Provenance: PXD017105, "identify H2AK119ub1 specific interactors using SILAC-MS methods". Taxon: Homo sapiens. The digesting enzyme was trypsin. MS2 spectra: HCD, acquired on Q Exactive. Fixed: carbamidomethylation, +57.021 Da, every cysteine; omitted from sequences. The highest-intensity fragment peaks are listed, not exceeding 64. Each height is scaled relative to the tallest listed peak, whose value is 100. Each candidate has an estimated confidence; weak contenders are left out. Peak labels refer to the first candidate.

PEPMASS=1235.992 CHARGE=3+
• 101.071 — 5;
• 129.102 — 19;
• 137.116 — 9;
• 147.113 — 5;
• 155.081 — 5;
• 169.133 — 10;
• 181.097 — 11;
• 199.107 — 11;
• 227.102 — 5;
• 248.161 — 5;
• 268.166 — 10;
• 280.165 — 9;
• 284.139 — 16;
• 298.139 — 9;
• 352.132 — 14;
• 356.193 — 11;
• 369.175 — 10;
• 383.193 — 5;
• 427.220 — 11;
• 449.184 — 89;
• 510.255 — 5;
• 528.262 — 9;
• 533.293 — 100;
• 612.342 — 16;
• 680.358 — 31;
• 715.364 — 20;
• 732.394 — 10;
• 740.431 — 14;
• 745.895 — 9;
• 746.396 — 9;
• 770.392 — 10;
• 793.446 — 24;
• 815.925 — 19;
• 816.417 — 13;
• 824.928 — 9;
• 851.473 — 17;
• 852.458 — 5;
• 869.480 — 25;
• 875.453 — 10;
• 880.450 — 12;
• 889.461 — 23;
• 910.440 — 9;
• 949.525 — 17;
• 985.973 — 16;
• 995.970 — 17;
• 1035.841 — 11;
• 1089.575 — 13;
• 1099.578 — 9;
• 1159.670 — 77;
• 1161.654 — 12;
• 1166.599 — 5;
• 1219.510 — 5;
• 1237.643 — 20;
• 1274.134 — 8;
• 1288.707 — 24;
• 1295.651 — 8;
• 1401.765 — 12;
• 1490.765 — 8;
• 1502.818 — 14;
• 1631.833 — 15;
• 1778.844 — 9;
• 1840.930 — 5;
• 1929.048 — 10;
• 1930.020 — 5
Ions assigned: 147.113 = y1, 248.161 = y2, 533.293 = y5, 680.358 = y6, 793.446 = y7, 949.525 = y9, 1159.670 = y11, 1288.707 = y12, 1401.765 = y13, 1502.818 = y14, 1929.048 = y18, 612.342 = b5, 740.431 = b6, 869.480 = b7, 1166.599 = b10, 1237.643 = b11, 1490.765 = b14, 745.895 = b14^2, 824.928 = b16^2, 889.461 = b17^2, 1274.134 = b24^2, 129.102 = y1-H2O, 1099.578 = y21-H2O^2, 851.473 = b7-H2O, 852.458 = b7-NH3, 1631.833 = b16-NH3, 815.925 = b16-H2O^2, 816.417 = b16-NH3^2, 880.450 = b17-H2O^2, 155.081 = internal-GP, 181.097 = internal-PT-H2O, 199.107 = internal-PT, 227.102 = internal-EP, 268.166 = internal-PLG, 298.139 = internal-PEA, 369.175 = internal-PEAA, 528.262 = internal-PTVET, 101.071 = Imm-Q, 746.396 = b14^2 13C
First choice: KNQQLKEPEAAGPVGTEPTVETLEPLGVLFPSTTK - almost certain
Matched intensity: 66%
Bonds covered: 18 of 34
Protein match: DNA-directed RNA polymerase I subunit RPA34 (POLR1G, O15446)
Location: 217-251
Protein's organism: Homo sapiens
Neutral mass: 3704.954 Da